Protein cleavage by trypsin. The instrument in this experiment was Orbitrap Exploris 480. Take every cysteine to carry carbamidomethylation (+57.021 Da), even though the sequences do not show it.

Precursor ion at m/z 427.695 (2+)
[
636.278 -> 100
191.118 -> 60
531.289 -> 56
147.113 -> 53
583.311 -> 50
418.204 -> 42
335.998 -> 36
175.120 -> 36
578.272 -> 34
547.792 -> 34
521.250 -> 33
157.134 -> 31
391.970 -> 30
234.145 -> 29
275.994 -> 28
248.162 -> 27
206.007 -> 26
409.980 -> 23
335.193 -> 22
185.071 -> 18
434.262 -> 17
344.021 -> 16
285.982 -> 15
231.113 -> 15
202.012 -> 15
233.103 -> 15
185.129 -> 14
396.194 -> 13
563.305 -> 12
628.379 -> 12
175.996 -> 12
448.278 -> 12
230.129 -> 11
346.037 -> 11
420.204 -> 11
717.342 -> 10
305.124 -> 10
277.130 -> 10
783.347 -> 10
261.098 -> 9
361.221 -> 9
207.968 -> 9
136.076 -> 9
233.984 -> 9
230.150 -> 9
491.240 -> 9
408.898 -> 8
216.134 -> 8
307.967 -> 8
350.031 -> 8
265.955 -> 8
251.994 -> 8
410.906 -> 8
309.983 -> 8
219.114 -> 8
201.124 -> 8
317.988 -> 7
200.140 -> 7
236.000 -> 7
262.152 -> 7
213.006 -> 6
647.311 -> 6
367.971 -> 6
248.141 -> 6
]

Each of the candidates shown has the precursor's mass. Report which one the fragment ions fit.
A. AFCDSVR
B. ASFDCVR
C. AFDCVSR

Choice C, AFDCVSR. Matches among the b and y ions: 5 for A, 2 for B and 7 for C.

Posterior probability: 99%
Peak assignments:
| m/z | ion |
|---|---|
| 175.120 | y(1) |
| 262.152 | y(2) |
| 361.221 | y(3) |
| 521.250 | y(4) |
| 636.278 | y(5) |
| 783.347 | y(6) |
| 219.114 | b(2) |
| 191.118 | a(2) |